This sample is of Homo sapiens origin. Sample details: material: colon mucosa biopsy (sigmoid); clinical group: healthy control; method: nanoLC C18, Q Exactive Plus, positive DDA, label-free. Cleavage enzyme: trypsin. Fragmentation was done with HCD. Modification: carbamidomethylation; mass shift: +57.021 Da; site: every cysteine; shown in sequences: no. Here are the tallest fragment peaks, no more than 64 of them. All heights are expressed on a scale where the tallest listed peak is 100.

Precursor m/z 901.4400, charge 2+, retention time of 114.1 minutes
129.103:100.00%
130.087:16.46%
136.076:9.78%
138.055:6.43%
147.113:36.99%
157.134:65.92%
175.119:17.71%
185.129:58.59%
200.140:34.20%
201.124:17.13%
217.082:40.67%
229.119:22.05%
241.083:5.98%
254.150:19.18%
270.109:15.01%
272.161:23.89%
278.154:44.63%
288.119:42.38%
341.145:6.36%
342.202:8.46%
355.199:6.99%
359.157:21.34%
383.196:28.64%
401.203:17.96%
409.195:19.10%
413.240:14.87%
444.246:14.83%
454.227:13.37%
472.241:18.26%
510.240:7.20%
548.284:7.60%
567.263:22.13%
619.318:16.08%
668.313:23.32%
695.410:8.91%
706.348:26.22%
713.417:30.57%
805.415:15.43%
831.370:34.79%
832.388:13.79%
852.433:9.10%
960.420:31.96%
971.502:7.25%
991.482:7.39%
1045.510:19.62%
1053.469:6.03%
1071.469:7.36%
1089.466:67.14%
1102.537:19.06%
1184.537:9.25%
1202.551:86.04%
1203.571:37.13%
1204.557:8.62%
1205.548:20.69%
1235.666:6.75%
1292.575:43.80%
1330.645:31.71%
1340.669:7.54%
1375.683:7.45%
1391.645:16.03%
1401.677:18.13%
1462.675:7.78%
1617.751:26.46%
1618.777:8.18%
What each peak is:
y1-H2O: 129.10
y1-NH3: 130.09
Y immonium: 136.08
y1: 147.11
a2: 157.13
b2: 185.13
internal AK: 200.14
internal IS: 201.12
internal SE: 217.08
b3-H2O: 254.15
internal SEA-H2O: 270.11
b3: 272.16
y2: 278.15
internal SEA: 288.12
b4-H2O: 383.20
b4: 401.20
y3: 409.20
a5: 444.25
b5-H2O: 454.23
b5: 472.24
y4: 510.24
y5: 567.26
y6: 668.31
b7-H2O: 695.41
b7: 713.42
y7: 831.37
y8: 960.42
b9: 971.50
y9: 1089.47
y10-H2O: 1184.54
y10: 1202.55
y11: 1330.65
b13-H2O: 1375.68
y12: 1401.68
y14: 1617.75
Putative peptide: AISEAKLEEYTGTMMK
Estimated probability: 99%
Other candidates: none
PTMs: none
Theoretical neutral mass: 1800.8638 Da
Mass error: +0.9 ppm
Organism: Homo sapiens
Observed mass: 1800.865 Da